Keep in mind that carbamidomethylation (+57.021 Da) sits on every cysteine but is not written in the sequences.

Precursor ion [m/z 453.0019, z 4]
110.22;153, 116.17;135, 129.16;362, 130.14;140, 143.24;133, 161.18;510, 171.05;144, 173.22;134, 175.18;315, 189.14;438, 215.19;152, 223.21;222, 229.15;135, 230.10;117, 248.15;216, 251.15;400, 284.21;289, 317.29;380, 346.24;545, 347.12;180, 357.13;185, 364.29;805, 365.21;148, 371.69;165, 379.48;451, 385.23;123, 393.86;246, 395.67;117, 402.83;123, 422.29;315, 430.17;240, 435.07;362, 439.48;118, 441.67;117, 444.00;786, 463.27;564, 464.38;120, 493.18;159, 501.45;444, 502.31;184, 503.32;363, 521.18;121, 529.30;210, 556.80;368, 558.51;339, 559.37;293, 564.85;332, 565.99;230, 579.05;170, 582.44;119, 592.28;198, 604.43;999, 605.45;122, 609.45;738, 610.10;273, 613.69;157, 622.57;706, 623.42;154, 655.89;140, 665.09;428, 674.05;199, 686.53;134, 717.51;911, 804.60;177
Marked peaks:
175.18	y_1
317.29	y_3
558.51	y_5
686.53	y_6
379.48	y_7++
444.00	y_8++
501.45	y_9++
609.45	y_11++
674.05	y_12++
251.15	b_2
364.29	b_3
463.27	b_4
229.15	y_2-NH3
346.24	b_3-H2O
223.21	a_2
365.21	b_3 13C
464.38	b_4 13C
Putative peptide: HILVESEDEAKKIAAR (99%)
Modifications: none
Molecular formula: C78H133N23O26
Matched intensity: 36%
Backbone bonds with an ion: 11 of 15
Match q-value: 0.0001
Precursor neutral mass: 1807.978 Da
Order not shown by the fragments: H1-I2, S6-E7, K12-I13

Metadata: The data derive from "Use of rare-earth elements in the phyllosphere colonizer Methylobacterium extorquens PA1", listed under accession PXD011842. Organism: Methylorubrum extorquens PA1. Sample conditions: strain: PA1; material: bacterial cells; setting: in planta (Arabidopsis thaliana phyllosphere). enzyme=trypsin. The instrument was Orbitrap Fusion, and the fragmentation method was HCD. Fragment m/z values are accurate only to about 0.5.